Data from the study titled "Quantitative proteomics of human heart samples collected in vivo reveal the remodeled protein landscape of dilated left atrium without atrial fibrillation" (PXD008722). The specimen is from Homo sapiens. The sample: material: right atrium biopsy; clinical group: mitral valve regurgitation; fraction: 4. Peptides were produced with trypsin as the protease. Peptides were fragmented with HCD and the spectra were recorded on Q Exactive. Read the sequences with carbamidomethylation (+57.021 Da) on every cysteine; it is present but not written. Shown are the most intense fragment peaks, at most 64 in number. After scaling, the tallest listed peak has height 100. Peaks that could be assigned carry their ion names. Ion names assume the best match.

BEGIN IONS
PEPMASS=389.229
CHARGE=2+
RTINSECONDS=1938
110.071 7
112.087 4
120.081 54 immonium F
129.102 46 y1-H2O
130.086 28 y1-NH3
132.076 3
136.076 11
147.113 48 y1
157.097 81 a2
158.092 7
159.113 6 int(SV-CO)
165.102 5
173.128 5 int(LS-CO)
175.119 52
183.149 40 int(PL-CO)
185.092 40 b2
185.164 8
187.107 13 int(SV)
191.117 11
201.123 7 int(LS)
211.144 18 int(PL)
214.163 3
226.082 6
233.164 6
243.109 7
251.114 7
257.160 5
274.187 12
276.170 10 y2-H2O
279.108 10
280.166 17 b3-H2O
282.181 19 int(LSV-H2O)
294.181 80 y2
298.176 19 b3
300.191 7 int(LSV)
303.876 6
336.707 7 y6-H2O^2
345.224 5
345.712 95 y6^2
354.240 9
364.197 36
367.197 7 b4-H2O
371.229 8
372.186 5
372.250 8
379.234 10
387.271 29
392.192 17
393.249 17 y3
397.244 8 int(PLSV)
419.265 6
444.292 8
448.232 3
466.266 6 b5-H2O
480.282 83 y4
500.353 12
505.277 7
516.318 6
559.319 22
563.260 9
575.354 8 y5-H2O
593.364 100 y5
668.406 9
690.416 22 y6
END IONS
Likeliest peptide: SPLSVFK (prob. 0.99)
Modifications: none; Chemical formula: C37H60N8O10; Calculated monoisotopic mass: 776.4432 Da; Intensity explained: 70%; Bonds covered: 6 of 6; Protein match: Peptidyl-glycine alpha-amidating monooxygenase (PAM, P19021); Position in protein: 23-29; Taxon: Homo sapiens; Residues whose order the peaks leave open: none